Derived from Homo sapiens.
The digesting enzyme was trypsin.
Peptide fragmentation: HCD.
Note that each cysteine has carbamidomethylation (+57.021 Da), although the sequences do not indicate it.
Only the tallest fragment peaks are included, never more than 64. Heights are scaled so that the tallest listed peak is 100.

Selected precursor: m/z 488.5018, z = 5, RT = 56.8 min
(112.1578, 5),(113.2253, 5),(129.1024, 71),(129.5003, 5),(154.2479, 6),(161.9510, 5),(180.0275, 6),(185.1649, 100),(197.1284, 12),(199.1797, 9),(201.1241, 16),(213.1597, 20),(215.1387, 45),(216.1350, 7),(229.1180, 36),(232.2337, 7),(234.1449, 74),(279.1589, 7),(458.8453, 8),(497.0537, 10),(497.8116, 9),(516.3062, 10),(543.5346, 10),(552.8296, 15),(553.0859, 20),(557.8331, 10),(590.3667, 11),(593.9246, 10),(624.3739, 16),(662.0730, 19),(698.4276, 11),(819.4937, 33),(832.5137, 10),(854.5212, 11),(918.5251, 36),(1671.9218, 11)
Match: LVEIIGSRQALKVLSGALKLDSK (fairly confident)
Molecular formula: C109H196N30O32 | Theoretical neutral mass: 2437.4632 Da | Share of listed intensity explained: 58% | Backbone bonds with an ion: 6 of 22 | Precursor neutral mass: 2437.473 Da
Fragment assignments: y(1)-H2O (129.1024), a(2) (185.1649), int(LS) (201.1241), b(2) (213.1597), y(2)-H2O (216.1350), int(VE) (229.1180), y(2) (234.1449), y(10)++ (516.3062), y(18)+++ (624.3739), y(19)+++ (662.0730), y(9) (918.5251)